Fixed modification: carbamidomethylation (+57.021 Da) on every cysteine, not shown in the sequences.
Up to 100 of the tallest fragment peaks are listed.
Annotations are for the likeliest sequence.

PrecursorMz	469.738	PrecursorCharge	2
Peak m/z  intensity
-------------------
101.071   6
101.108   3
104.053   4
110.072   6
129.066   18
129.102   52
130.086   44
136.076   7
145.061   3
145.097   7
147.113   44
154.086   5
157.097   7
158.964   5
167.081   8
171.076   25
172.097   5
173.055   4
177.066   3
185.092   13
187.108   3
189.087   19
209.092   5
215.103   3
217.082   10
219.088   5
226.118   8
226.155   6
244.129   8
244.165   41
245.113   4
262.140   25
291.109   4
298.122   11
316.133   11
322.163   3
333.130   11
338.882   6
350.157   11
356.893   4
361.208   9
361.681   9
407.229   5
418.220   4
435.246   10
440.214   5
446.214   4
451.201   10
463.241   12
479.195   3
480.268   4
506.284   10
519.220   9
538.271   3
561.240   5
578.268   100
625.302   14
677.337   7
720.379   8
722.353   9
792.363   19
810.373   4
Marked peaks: no ion series assigned
Candidate: not identified
Observed mass: 937.461 Da

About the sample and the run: Origin (species): Rattus norvegicus. Sample conditions: method: nanoLC-MS/MS, data-dependent acquisition, label-free. The enzyme used for digestion was trypsin.